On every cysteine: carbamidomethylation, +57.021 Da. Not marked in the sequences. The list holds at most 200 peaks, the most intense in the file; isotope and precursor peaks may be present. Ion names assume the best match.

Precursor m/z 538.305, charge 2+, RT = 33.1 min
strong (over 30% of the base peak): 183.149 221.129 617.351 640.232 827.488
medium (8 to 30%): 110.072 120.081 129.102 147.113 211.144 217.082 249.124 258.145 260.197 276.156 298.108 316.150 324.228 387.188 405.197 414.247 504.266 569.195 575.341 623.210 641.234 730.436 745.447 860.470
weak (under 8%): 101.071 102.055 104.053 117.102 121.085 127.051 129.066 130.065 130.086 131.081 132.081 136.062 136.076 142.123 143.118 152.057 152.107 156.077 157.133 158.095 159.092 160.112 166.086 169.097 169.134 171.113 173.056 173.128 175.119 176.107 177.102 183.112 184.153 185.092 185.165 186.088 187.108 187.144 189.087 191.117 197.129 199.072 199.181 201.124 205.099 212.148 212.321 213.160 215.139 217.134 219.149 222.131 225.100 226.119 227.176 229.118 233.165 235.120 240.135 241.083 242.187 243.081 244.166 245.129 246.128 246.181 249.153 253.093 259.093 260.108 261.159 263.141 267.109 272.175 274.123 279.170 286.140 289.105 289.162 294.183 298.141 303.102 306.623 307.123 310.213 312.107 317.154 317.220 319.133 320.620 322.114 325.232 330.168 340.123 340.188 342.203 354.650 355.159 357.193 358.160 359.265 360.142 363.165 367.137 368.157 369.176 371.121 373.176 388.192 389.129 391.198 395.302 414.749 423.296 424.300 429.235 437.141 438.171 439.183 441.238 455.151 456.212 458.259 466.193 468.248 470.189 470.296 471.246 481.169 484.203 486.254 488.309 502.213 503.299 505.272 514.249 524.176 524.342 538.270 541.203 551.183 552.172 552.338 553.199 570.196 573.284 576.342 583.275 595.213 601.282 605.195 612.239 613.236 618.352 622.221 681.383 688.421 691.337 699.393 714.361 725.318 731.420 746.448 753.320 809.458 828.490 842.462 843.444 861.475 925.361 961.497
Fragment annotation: [(102.06, "E immonium"), (120.08, "F immonium"), (121.09, "F immonium M+1"), (129.10, "y1-H2O"), (130.09, "y1-NH3"), (147.11, "y1"), (221.13, "a2"), (222.13, "a2 M+1"), (249.12, "b2"), (258.15, "y2-H2O"), (276.16, "y2"), (324.23, "int PIL"), (325.23, "int PIL M+1"), (342.20, "int LVE"), (358.16, "int VEE"), (387.19, "y3-H2O"), (388.19, "y3-H2O M+1"), (405.20, "y3"), (414.25, "y7++"), (414.75, "y7++ M+1"), (423.30, "int PILV"), (424.30, "int PILV M+1"), (471.25, "int LVEE"), (486.25, "y4-H2O"), (504.27, "y4"), (505.27, "y4 M+1"), (552.34, "int PILVE"), (617.35, "y5"), (618.35, "y5 M+1"), (681.38, "int PILVEE"), (730.44, "y6"), (827.49, "y7"), (828.49, "y7 M+1")]
ID: TFPILVEEK
How sure: secure
Other candidates: nothing close
Elemental formula: C51H82N10O15; Intensity explained: 40%; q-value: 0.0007; Peptide ends: one end was not made by the enzyme; Residues the ladder does not order: T1-F2

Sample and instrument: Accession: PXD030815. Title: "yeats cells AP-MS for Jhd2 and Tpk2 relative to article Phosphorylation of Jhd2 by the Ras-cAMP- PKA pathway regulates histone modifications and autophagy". The biological material was derived from Saccharomyces cerevisiae. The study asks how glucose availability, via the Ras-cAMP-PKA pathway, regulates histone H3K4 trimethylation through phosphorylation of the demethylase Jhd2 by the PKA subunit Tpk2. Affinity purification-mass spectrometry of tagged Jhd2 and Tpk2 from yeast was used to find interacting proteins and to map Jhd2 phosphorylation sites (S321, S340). Proteolytic enzyme: trypsin. MS2 spectra: HCD, acquired on Q Exactive HF.